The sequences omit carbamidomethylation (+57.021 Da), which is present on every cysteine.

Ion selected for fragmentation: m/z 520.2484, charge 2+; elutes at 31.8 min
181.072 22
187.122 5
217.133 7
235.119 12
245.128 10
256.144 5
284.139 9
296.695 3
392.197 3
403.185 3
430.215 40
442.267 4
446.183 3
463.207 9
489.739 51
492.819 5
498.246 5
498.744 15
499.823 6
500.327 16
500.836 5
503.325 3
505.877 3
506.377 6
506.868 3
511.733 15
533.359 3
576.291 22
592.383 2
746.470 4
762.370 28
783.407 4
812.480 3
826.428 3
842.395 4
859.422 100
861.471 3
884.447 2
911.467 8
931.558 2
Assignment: (carb)-HPWICQR
Certainty: high
Mods: carbamylation on the N-terminus | Error: +0.5 ppm | Source protein: Calcium/calmodulin-dependent protein kinase type II subunit delta (CAMK2D, Q13557) | Protein's organism: Homo sapiens | Measured neutral mass: 1038.482 Da | Order not shown by the fragments: C5-R7
Peak identities:
ion	m/z
b_1	181.072
internal-PW-28	256.144
internal-PW	284.139
y_6(2+)	430.215
y_3-17	446.183
y_3	463.207
precursor-17(2+)	511.733
y_4	576.291
y_5	762.370
y_6-17	842.395
y_6	859.422

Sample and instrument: The sample analysed here came from Homo sapiens. Sample conditions: strain: BT-474; material: cultured breast cancer cells; extract: full proteome, hydrophilic strong anion exchange fractionation; fraction: 2. Digestion enzyme: trypsin. Acquired with HCD fragmentation.